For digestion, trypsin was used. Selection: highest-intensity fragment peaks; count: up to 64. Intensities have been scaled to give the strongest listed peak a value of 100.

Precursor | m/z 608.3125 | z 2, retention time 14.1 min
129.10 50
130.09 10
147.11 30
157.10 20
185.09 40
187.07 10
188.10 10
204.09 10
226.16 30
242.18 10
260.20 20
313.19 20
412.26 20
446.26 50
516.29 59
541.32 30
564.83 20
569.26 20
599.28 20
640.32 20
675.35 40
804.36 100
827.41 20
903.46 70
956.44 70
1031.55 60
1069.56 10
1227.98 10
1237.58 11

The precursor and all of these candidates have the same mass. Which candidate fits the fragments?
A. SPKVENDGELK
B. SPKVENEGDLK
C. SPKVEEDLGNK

A fits best. b and y ion matches: 15 for A, 13 for B and 11 for C.

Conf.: confident
Assignments: y1 at 147.11, y2 at 260.20, y4 at 446.26, y6 at 675.35, y7 at 804.36, y8 at 903.46, y9 at 1031.55, y9(2+) at 516.29, b2 at 185.09, b3 at 313.19, b4 at 412.26, b5 at 541.32, b8 at 827.41, b9 at 956.44, b10 at 1069.56, y1-H2O at 129.10, y1-NH3 at 130.09, a2 at 157.10, GE internal at 187.07